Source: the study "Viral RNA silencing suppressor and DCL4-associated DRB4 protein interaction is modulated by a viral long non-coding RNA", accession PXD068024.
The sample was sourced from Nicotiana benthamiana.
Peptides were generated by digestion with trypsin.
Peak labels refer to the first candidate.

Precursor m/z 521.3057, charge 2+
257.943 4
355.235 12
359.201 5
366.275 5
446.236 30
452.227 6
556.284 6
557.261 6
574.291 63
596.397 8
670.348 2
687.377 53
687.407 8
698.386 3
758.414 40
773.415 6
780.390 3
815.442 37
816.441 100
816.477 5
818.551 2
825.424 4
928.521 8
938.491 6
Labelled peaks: 359.201 -> y3 +SPR; 446.236 -> y4 +S; 574.291 -> y5 +Q; 687.377 -> y6 +L; 758.414 -> y7 +A; 815.442 -> y8 +G; 928.521 -> y9 +L; 355.235 -> b4; 556.284 -> y5-H2O; 557.261 -> y5-NH3; 670.348 -> y6-NH3
Peptide candidates:
#1 LLGALQSSPR | very strong, 99%
Mass error: -1.0 ppm
Bond coverage: 7 of 9
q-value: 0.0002
Measured neutral mass: 1040.597 Da
Order not shown by the fragments: S8-R10